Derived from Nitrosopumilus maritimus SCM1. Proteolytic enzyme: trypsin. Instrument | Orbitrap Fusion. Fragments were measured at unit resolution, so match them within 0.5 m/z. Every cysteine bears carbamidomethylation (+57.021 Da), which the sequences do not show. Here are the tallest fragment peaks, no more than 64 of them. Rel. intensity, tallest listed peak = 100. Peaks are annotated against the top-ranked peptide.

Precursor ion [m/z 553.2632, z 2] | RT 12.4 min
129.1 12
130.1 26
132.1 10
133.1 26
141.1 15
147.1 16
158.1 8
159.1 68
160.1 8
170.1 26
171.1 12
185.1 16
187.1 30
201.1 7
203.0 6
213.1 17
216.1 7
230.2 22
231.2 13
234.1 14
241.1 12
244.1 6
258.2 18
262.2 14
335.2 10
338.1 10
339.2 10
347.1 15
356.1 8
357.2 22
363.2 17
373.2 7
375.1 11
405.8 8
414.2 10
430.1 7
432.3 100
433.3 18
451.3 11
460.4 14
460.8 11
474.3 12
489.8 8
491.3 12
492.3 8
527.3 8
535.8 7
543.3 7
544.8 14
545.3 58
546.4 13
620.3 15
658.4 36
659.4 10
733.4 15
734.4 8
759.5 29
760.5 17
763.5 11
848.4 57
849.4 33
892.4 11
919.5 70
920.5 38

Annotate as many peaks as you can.
147.1: y_1 +K; 262.2: y_2 +D; 363.2: y_3 +T; 491.3: y_4 +Q; 620.3: y_5 +E; 733.4: y_6 +I; 848.4: y_7 +D; 919.5: y_8 +A; 460.4: y_8²⁺; 258.2: b_2 +WA; 373.2: b_3 +D; 129.1: y_1-H2O; 244.1: y_2-H2O; 474.3: y_4-NH3; 356.1: b_3-NH3; 230.2: a_2; 734.4: y_6 iso1; 849.4: y_7 iso1; 920.5: y_8 iso1

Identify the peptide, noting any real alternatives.
WADIEQTDK
Assignment confidence: firm